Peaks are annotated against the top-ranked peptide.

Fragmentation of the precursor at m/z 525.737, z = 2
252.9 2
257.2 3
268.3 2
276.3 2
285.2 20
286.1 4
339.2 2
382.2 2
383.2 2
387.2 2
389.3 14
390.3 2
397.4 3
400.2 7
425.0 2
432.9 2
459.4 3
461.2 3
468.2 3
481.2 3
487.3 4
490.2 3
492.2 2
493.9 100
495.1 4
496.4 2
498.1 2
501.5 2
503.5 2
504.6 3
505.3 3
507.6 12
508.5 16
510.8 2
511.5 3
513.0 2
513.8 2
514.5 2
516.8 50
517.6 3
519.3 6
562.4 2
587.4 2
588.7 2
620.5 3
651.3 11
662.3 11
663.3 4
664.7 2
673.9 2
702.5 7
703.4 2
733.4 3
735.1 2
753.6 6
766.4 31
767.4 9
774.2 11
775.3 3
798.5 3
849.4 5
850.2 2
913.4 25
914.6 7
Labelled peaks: {"389.3": "y3 +LTR", "651.3": "y5 +M(+15.99)D", "766.4": "y6 +D", "913.4": "y7 +F", "285.2": "b2 +HF", "400.2": "b3 +D", "662.3": "b5 +M(+15.99)D", "487.3": "y4-17", "382.2": "b3-18", "257.2": "a2", "516.8": "p-18^2+", "390.3": "y3 isotope", "663.3": "b5 isotope", "767.4": "y6 isotope", "914.6": "y7 isotope"}
Potential peptides:
#1 HFDM(+15.99)DLTR	0.99
Elemental formula: C44H67N13O15S
Cleavages seen: 4 of 7
Protein: Chaperone protein DnaK (dnaK, A0A1M5Z975)
Organism: Butyrivibrio fibrisolvens
Measured neutral mass: 1049.459 Da

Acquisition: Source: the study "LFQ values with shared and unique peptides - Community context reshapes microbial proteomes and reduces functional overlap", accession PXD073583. Synthetic consortia of gut-derived bacteria were grown as single cultures, pairwise cultures and four-member communities in YCFA medium with wheat straw fiber or fructose as the carbon source. Proteomes of cell pellets and supernatants were profiled to test how community partners, versus carbon source, shape each species' protein abundance and functional overlap. The sample: medium: YCFA medium. Digested with trypsin. Fragmentation: CID. Fragment m/z values are accurate only to about 0.5.